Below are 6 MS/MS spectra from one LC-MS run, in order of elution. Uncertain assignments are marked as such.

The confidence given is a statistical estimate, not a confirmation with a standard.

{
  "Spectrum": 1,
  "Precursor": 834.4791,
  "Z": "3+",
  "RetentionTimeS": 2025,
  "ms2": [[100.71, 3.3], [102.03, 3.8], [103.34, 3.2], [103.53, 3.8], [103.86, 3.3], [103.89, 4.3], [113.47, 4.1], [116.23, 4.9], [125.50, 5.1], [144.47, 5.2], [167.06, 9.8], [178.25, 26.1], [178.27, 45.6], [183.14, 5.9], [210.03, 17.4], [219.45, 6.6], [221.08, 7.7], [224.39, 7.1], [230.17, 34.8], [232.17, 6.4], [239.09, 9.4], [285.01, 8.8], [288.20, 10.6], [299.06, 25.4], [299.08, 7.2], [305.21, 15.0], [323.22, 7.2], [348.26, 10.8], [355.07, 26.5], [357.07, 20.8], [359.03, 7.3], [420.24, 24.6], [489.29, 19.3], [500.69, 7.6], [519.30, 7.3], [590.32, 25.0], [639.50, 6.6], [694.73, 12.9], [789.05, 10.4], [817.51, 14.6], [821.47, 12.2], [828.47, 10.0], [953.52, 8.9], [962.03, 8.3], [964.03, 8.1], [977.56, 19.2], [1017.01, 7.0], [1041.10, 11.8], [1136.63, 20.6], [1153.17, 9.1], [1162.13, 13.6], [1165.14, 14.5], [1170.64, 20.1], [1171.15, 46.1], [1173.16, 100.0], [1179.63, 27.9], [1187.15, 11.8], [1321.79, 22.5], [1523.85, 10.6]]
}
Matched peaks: 1179.63 [y8], 590.32 [y8 2+], 420.24 [b1], 1321.79 [b7], 489.29 [y6 2+], 977.56 [y6], 305.21 [whole tag], 821.47 [y5], 1041.10 [y14 2+], 1523.85 [b9], 828.47 [precursor-NH3 3+], 953.52 [b12 2+], 519.30 [b2]
First choice: (+304.21)-DVGK(+304.21)VVDSDRPEGSK(+304.21) via the M+1 peak
Conf.: likely, 75%

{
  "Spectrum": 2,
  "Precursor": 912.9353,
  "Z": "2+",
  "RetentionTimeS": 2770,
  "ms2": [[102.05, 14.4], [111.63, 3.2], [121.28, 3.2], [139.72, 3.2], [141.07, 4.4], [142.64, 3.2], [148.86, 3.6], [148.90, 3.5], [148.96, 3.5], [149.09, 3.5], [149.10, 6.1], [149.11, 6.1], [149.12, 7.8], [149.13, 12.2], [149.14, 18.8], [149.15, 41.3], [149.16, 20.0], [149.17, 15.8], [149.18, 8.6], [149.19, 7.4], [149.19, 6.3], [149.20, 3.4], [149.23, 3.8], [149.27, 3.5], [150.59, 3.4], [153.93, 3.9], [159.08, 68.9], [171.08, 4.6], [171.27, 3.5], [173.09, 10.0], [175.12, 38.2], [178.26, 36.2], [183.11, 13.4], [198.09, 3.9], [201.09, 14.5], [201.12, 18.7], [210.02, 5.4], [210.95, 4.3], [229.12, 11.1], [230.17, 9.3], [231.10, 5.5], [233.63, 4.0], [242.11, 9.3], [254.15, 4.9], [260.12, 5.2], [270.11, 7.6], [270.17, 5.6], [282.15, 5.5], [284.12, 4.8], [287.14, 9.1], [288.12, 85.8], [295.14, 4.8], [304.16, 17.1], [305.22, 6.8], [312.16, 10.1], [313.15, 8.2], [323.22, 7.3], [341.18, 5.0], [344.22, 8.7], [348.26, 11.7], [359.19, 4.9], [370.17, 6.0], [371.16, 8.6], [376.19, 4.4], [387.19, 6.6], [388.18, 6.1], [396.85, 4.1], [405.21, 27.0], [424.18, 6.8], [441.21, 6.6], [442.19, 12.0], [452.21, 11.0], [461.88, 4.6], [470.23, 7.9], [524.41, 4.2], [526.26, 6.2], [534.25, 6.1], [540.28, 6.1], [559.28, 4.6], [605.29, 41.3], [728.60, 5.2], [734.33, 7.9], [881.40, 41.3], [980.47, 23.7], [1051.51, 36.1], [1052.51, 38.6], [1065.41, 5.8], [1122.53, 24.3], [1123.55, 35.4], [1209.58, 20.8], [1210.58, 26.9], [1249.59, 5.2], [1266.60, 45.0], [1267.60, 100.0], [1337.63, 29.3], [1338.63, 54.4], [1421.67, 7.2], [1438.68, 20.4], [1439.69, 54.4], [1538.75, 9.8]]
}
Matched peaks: 288.12 [b3], 159.08 [b2], 1266.60 [y12], 881.40 [y7], 605.29 [y5], 1052.51 [y9 isotope], 175.12 [y1], 1051.51 [y9], 1337.63 [y13], 405.21 [y3], 1210.58 [y11 isotope], 1122.53 [y10], 980.47 [y8], 1209.58 [y11], 1438.68 [y14], 201.12 [VT internal], 304.16 [y2], 201.09 [AE internal], 102.05 [E immonium], 183.11 [VT-H2O internal], 229.12 [EV internal], 173.09 [TA internal], 287.14 [y2-NH3], 734.33 [y6], 470.23 [b5-H2O], 270.11 [b3-H2O], 1421.67 [y14-NH3], 387.19 [b4], 526.26 [y9 2+], 388.18 [y3-NH3], 534.25 [y4], 231.10 [ET internal], 260.12 [a3], 359.19 [a4], 559.28 [b6], 141.07 [b2-H2O]
First choice: SAEVTAGSAAVFEAETER
Conf.: near certain, 99%
Precursor mass error: +1.3 ppm | Matched intensity: 52% | Taxon: Mus musculus | Residues whose order the peaks leave open: S1-A2

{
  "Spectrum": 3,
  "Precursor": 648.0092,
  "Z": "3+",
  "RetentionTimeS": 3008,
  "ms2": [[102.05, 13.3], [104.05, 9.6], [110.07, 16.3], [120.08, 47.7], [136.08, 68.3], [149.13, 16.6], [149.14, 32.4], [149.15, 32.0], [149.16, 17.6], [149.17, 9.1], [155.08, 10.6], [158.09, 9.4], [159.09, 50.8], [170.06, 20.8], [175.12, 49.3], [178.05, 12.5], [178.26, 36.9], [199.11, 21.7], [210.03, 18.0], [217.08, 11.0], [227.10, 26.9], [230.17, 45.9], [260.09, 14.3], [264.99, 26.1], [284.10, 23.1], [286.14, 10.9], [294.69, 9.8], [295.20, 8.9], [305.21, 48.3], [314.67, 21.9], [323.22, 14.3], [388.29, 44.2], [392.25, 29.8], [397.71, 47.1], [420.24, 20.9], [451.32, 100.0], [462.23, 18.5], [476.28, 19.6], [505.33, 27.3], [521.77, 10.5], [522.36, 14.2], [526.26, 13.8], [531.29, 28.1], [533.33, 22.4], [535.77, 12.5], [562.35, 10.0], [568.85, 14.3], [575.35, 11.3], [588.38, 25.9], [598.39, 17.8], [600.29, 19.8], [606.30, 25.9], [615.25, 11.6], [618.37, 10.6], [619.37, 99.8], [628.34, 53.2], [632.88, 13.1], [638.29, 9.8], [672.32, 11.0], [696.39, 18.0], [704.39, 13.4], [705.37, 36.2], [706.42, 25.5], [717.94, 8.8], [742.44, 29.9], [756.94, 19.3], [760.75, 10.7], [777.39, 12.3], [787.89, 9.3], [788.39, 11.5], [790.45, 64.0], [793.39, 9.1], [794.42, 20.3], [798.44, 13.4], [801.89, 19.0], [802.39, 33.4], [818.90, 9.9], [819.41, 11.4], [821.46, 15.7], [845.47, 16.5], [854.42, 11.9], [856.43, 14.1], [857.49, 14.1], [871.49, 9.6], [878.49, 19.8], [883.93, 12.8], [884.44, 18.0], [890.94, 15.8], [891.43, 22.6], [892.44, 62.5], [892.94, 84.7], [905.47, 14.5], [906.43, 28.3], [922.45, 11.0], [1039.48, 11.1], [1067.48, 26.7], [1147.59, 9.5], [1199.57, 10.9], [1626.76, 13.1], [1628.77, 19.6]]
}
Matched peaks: 451.32 [y1], 305.21 [whole tag], 120.08 [F immonium], 397.71 [b4 2+], 742.44 [y4], 906.43 [b5-NH3], 794.42 [b4], 600.29 [b7 2+], 462.23 [b5 2+], 598.39 [y2], 102.05 [E immonium], 535.77 [b6 2+], 777.39 [b4-NH3], 672.32 [b9 2+], 1199.57 [b7], 104.05 [M immonium], 871.49 [y5], 1147.59 [y7]
First choice: (+304.21)-RMSDEFEGSFK(+304.21) via the M+1 peak
Conf.: near certain, 99%
Matched intensity: 20% | Taxon: Mus musculus | Residues whose order the peaks leave open: R1-D4, G8-S9

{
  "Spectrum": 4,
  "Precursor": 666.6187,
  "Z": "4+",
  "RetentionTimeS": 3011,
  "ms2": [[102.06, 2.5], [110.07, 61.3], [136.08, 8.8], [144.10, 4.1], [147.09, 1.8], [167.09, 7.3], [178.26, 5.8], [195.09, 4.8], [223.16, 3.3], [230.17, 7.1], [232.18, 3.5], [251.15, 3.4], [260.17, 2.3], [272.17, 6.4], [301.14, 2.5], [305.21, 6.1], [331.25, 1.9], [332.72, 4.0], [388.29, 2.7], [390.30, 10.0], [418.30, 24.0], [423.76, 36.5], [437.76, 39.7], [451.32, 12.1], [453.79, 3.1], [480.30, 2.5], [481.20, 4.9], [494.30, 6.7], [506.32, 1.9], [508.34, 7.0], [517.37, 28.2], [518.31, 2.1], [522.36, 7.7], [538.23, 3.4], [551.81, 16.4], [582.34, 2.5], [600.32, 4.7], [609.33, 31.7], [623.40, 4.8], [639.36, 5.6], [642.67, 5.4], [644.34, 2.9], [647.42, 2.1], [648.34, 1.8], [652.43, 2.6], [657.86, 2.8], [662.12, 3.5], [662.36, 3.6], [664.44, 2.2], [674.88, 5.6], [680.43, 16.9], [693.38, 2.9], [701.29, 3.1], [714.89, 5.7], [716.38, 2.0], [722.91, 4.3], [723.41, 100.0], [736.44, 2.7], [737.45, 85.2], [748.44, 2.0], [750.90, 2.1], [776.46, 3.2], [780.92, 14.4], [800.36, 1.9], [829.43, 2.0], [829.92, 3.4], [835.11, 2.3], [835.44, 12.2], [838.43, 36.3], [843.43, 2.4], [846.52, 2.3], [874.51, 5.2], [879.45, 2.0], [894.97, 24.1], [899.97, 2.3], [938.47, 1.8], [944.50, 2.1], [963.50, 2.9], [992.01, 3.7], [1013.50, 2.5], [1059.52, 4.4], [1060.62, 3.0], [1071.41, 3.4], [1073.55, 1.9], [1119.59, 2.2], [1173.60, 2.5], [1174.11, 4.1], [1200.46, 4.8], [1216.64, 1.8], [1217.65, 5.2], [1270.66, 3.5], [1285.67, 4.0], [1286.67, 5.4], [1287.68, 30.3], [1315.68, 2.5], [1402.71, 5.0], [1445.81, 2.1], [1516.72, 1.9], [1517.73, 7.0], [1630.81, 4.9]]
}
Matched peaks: 723.41 [y10 2+], 737.45 [b4], 110.07 [H immonium], 437.76 [b5 2+], 838.43 [y12 2+], 609.33 [b8 2+], 517.37 [b2], 894.97 [y13 2+], 418.30 [b1], 680.43 [b3], 551.81 [b7 2+], 780.92 [y11 2+], 451.32 [y1], 390.30 [a1], 136.08 [Y immonium], 167.09 [GH-CO internal], 508.34 [y2], 494.30 [b6 2+], 305.21 [whole tag], 714.89 [y10-NH3 2+], 674.88 [y9 2+], 639.36 [y8 2+], 642.67 [y14 3+], 874.51 [b5], 1217.65 [b8], 481.20 [HLDD internal], 195.09 [GH internal], 600.32 [b8-H2O 2+], 332.72 [y3 2+], 992.01 [y15 2+], 662.36 [precursor-NH3 4+ isotope], 662.12 [precursor-NH3 4+], 251.15 [HL internal], 829.92 [y12-NH3 2+], 223.16 [HL-CO internal], 776.46 [y4-NH3], 453.79 [y5 2+], 963.50 [y14 2+], 693.38 [b10 2+], 657.86 [b9 2+], 652.43 [a3], 102.06 [E immonium], 582.34 [y7 2+], 846.52 [a5], 664.44 [y3], 647.42 [y3-NH3], 518.31 [y6 2+], 1445.81 [y10], 829.43 [y12-H2O 2+], 1073.55 [y16 2+]
First choice: (+304.21)-IVYGHLDDPANQEIERGK(+304.21) via the M+1 peak
Conf.: near certain, 99%
Matched intensity: 73% | Taxon: Mus musculus | Residues whose order the peaks leave open: I14-E15

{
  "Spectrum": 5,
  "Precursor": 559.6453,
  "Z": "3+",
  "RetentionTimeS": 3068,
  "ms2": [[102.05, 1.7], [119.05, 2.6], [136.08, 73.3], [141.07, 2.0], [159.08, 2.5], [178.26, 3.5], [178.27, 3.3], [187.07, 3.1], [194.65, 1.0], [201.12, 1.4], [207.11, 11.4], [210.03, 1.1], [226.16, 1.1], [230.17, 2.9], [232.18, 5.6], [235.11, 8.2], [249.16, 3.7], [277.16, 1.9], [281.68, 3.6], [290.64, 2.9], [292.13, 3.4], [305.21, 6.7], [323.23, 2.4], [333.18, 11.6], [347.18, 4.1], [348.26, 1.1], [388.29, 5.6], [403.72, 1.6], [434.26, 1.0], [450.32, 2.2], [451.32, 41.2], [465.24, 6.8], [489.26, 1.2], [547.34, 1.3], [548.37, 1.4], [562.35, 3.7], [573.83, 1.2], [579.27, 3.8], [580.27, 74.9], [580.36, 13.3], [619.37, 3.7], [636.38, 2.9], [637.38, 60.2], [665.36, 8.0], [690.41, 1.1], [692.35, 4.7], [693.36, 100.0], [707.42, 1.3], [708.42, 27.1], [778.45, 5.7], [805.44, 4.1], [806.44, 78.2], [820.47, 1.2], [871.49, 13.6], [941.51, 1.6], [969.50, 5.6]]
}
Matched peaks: 693.36 [b3], 806.44 [b4], 580.27 [b2], 136.08 [Y immonium], 637.38 [y3], 451.32 [y1], 708.42 [y4], 871.49 [y5], 207.11 [YA-CO internal], 235.11 [YA internal], 665.36 [a3], 465.24 [b1], 305.21 [whole tag], 778.45 [a4], 969.50 [b5], 249.16 [IY-CO internal], 562.35 [y2-H2O], 619.37 [y3-H2O], 281.68 [y2-H2O 2+], 292.13 [YAG internal], 187.07 [GE internal], 159.08 [GE-CO internal], 277.16 [IY internal], 102.05 [E immonium], 941.51 [a5], 690.41 [y4-H2O], 226.16 [y1 2+]
First choice: (+304.21)-C(+57.02)DIIYAGEK(+304.21)
Conf.: near certain, 99%
Precursor mass error: +2.4 ppm | Matched intensity: 86% | Taxon: Mus musculus | Residues whose order the peaks leave open: G7-E8

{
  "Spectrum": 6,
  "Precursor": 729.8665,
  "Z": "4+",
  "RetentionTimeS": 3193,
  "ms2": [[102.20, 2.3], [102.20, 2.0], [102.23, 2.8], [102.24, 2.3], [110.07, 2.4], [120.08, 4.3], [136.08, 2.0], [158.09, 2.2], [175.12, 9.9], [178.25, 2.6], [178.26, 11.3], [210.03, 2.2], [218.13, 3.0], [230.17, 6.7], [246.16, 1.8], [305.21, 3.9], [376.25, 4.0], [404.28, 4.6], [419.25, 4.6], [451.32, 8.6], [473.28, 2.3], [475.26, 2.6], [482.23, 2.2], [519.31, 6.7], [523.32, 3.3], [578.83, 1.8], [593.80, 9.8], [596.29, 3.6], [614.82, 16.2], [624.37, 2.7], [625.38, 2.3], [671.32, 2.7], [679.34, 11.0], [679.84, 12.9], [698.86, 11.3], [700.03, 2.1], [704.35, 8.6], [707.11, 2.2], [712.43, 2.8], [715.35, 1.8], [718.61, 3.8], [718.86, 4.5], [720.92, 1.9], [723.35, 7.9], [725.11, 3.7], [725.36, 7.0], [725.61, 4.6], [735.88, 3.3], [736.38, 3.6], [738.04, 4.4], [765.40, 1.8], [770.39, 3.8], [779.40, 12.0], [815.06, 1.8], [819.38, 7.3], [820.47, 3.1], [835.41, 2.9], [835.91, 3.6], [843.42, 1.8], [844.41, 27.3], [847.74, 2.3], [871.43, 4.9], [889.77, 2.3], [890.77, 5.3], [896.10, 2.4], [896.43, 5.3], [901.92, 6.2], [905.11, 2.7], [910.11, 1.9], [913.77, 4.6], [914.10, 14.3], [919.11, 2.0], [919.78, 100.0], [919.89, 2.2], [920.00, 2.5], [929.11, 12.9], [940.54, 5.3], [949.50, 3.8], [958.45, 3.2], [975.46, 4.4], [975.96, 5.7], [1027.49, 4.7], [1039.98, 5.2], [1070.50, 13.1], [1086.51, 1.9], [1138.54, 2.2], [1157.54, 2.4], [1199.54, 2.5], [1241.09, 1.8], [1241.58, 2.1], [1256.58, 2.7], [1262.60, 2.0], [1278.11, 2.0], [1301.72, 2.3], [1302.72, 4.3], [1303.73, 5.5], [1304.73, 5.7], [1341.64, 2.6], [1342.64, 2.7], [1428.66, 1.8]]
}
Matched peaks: 844.41 [y15 2+], 614.82 [b8 2+], 679.84 [y12 2+], 779.40 [b11 2+], 679.34 [b9 2+], 175.12 [y1], 704.35 [y6], 723.35 [y13 2+], 819.38 [y7], 725.36 [precursor-NH3 4+], 901.92 [y16 2+], 890.77 [b21 3+], 1039.98 [y18 2+], 871.43 [b13 2+], 725.61 [precursor-NH3 4+ isotope], 419.25 [b5 2+], 738.04 [b17 3+], 120.08 [F immonium], 376.25 [b1], 305.21 [whole tag], 770.39 [b11-H2O 2+], 949.50 [b6-NH3], 725.11 [precursor-H2O 4+], 835.91 [y15-H2O 2+ isotope], 736.38 [b10 2+ isotope], 735.88 [b10 2+], 523.32 [b2], 958.45 [y8-NH3], 820.47 [b5-NH3], 835.41 [y15-H2O 2+], 624.37 [b3], 671.32 [y12-NH3 2+], 1342.64 [y12-NH3 isotope], 475.26 [b6-NH3 2+], 1341.64 [y12-NH3], 1157.54 [y10-NH3], 473.28 [y4], 158.09 [y1-NH3], 1086.51 [y9-NH3], 1428.66 [y13-NH3], 815.06 [b19 3+], 246.16 [y2]
First choice: (+304.21)-AFTGREFDELSPSAQRDAC(+57.02)LNAR via the M+1 peak
Conf.: near certain, 99%
Matched intensity: 41% | Taxon: Mus musculus | Residues whose order the peaks leave open: G4-R5, E6-F7, P12-S13, A14-R16, A18-C19, L20-N21

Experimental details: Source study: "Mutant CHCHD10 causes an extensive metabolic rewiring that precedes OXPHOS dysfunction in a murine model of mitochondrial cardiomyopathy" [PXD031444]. The sample comes from Mus musculus. Conditions of this sample: material: heart. Proteins were proteolysed with trypsin. For these measurements the instrument was Orbitrap Fusion Lumos and fragmentation was done by HCD.